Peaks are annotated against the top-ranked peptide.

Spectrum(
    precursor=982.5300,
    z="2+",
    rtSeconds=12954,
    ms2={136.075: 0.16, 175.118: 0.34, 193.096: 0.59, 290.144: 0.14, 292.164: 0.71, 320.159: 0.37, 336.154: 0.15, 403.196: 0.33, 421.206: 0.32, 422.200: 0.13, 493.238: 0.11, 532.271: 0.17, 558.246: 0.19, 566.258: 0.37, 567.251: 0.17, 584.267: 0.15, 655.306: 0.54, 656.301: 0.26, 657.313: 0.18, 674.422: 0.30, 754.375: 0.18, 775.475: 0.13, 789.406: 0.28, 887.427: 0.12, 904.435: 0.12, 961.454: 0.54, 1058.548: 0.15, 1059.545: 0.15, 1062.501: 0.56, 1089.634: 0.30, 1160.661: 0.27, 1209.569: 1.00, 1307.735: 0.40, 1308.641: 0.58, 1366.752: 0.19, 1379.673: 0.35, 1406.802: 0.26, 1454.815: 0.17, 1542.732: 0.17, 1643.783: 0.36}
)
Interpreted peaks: 558.246 b6, 657.313 b7, 674.422 y6, 775.475 y7, 1089.634 y11, 1160.661 y12, 1307.735 y13, 1406.802 y14
Candidate sequences: {"ASGENVVFAGSGITPGLLFK": "90%"}
Calculated monoisotopic mass: 1963.0415 Da; Precursor error: +2.0 ppm; Explained intensity: 17%; Cleavages seen: 6 of 19; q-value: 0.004; Observed mass: 1963.045 Da; Peptide ends: one end was not made by the enzyme; Order taken from the database: A1-V6, G10-I13, P15-K20

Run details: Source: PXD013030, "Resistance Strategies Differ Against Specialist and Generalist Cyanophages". Sample details: organism: Synechococcus; treatment: cyanophage infection. Digested with trypsin. Instrument used: Q Exactive. Fragmentation used: HCD.